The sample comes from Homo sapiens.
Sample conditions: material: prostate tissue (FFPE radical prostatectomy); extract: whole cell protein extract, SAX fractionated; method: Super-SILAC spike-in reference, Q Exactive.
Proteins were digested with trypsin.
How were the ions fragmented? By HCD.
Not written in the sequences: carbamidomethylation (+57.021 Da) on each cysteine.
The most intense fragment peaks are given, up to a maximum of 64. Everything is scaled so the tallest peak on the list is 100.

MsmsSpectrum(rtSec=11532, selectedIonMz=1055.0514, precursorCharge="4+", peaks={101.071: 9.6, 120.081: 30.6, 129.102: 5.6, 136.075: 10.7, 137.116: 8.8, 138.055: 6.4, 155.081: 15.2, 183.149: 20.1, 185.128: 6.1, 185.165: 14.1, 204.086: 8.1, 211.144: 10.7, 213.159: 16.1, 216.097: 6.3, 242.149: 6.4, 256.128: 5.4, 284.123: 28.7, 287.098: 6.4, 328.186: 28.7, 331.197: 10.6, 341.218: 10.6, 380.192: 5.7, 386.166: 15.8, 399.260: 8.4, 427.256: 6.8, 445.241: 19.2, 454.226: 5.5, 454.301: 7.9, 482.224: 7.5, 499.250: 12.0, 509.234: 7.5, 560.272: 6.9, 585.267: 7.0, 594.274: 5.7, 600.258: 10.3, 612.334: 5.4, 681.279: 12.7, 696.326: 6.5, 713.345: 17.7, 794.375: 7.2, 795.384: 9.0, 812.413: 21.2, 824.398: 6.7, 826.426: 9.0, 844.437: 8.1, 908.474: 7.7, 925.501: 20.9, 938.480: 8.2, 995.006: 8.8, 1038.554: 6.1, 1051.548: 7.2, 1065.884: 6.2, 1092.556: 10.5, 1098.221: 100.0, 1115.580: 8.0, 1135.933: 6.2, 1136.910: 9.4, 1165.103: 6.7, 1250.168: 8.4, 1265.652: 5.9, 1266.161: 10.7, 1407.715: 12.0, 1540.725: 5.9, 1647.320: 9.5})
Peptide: IVDVN[+0.9840]GNVLPPGQEGDIGIQVLPNRPFGLFTHYVDNPSK - probable; IVDVNGN[+0.9840]VLPPGQEGDIGIQVLPNRPFGLFTHYVDNPSK - outside chance
The fragments leave the site open.
Error: +4.1 ppm
Share of listed intensity explained: 68%
Cleavages seen: 14 of 38
From protein: Acyl-coenzyme A synthetase ACSM3, mitochondrial (ACSM3, Q53FZ2)
Protein positions: 409-447
Species: Homo sapiens
Measured neutral mass: 4216.176 Da
Order taken from the database: I1-V2, N5-N7, P11-I17, G18-I19, Q20-V21, P23-V34, P37-K39
Peak assignments under the best match: 1098.221 [y30+++] | 120.081 [F immonium] | 328.186 [b3] | 812.413 [b8] | 925.501 [b9] | 183.149 [LP-CO internal] | 445.241 [y4] | 713.345 [b7] | 213.159 [b2] | 386.166 [VN[+0.9840]GN internal] | 155.081 [PG internal] | 185.165 [a2] | 136.075 [Y immonium] | 211.144 [LP internal] | 331.197 [y3] | 341.218 [IQV internal] | 1092.556 [y19-NH3++] | 101.071 [Q immonium] | 795.384 [b8-NH3] | 995.006 [y17++] | 399.260 [a4] | 1250.168 [y22++] | 454.301 [IQVL internal] | 908.474 [b9-NH3] | 509.234 [PPGQE internal] | 1051.548 [y18++] | 560.272 [y5] | 427.256 [b4] | 1165.103 [y20++] | 696.326 [b7-NH3] | 287.098 [N[+0.9840]GN internal] | 242.149 [IQ internal] | 1135.933 [y31+++] | 1065.884 [y29+++] | 380.192 [PPGQ internal] | 129.102 [y1-H2O]